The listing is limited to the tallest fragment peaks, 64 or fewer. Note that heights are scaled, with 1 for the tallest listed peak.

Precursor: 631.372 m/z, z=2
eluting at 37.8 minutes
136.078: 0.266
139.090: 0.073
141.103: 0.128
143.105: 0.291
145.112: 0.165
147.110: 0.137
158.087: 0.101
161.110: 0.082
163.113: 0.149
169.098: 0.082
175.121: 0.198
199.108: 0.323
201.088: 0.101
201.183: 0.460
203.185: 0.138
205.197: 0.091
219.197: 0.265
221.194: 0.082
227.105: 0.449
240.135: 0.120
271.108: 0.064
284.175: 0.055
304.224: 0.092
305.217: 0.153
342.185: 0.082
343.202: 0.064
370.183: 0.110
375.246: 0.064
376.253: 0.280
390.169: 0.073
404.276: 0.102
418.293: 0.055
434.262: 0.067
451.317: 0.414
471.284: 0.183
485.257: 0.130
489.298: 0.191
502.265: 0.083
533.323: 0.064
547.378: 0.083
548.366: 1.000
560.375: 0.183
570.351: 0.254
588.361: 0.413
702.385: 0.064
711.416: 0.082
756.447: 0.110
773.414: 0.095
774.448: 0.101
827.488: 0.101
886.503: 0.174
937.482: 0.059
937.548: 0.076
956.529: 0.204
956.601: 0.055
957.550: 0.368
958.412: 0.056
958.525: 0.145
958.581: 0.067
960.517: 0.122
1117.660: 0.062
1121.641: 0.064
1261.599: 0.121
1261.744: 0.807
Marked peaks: 175.121 y1 +R, 502.265 y4 +PTE, 702.385 y6 +SI, 773.414 y7 +A, 886.503 y8 +I, 376.253 b1 +(itraq8)-A, 560.375 b3 +IA, 958.581 b7, 1261.744 prec, 305.217 whole tag
Suggested sequence: (itraq8)-AIASIPTER
Posterior probability: 90%
Runners-up: n/a
PTMs: an iTRAQ 8-plex tag on the N-terminus
Elemental formula: C48[13C]7H96N15[15N]O17
Theoretical neutral mass: 1260.7345 Da
Intensity explained: 19%
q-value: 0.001
Source protein: Integrin alpha-2 (ITGA2, P17301)
Position in protein: 331-339
Species: Homo sapiens
Stretches of unproven order: S4-I5, P6-T7

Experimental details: Source organism: Homo sapiens. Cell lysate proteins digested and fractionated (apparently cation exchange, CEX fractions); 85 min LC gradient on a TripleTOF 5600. The sample: strain: Calu-3; material: cells. Enzymatic digestion was performed using trypsin. Acquisition instrument: TripleTOF 5600.